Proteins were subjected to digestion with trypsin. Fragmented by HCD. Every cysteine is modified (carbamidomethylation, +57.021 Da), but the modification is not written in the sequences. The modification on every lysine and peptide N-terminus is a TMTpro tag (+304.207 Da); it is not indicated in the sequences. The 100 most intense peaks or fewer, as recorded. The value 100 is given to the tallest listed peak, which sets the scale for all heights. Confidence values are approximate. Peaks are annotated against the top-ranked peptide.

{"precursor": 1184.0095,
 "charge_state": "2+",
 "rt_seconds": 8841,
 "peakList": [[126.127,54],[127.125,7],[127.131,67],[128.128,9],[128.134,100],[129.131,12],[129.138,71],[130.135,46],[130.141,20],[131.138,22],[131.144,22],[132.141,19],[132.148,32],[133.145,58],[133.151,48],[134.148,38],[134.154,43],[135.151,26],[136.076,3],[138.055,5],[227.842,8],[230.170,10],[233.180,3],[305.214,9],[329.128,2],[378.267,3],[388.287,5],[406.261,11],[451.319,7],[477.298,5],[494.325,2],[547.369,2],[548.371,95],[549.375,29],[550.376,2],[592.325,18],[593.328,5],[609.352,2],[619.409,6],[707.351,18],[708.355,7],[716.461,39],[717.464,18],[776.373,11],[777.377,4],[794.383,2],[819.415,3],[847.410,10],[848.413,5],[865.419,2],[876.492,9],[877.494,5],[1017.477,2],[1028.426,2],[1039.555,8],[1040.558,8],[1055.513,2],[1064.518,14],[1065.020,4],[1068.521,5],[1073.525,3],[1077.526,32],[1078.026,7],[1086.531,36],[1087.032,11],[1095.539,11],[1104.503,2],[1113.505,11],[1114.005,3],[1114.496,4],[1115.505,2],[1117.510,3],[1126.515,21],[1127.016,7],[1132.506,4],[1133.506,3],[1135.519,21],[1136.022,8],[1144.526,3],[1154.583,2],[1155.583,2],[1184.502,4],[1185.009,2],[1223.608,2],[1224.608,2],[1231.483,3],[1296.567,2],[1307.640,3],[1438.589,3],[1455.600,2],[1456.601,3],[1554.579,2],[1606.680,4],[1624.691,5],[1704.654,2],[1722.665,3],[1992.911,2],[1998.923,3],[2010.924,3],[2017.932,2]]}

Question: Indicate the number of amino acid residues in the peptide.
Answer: 15 residues long.

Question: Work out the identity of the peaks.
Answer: 451.319 -> y1, 548.371 -> y2, 619.409 -> y3, 716.461 -> y4, 876.492 -> y5, 1039.555 -> y6, 1154.583 -> y7, 406.261 -> b1, 477.298 -> b2, 592.325 -> b3, 707.351 -> b4, 794.383 -> b5, 865.419 -> b6, 1223.608 -> y8-H3PO4, 776.373 -> b5-H2O, 847.410 -> b6-H2O, 1028.426 -> b7-H2O, 378.267 -> a1, 329.128 -> int CPA, 136.076 -> Imm-Y, 305.214 -> intact tag, 126.127 -> reporter, 127.125 -> reporter, 127.131 -> reporter, 128.128 -> reporter, 128.134 -> reporter, 129.131 -> reporter, 129.138 -> reporter, 130.135 -> reporter, 130.141 -> reporter, 131.138 -> reporter, 131.144 -> reporter, 132.141 -> reporter, 132.148 -> reporter, 133.145 -> reporter, 133.151 -> reporter, 134.148 -> reporter, 134.154 -> reporter, 135.151 -> reporter, 549.375 -> y2 iso1, 550.376 -> y2 iso2, 593.328 -> b3 iso1, 708.355 -> b4 iso1, 717.464 -> y4 iso1, 777.377 -> b5-H2O iso1, 848.413 -> b6-H2O iso1, 877.494 -> y5 iso1, 1040.558 -> y6 iso1, 1155.583 -> y7 iso1, 1224.608 -> y8-H3PO4 iso1

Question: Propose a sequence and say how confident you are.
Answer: TADDSAT(ph)S(ph)DYCPAPK (highly likely, 90%) / TADDS(ph)ATS(ph)DYCPAPK (less likely, 5%)

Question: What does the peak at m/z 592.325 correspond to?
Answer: m/z 592.325 is assigned as b3, that is, the first 3 residues (TAD), charge 1+.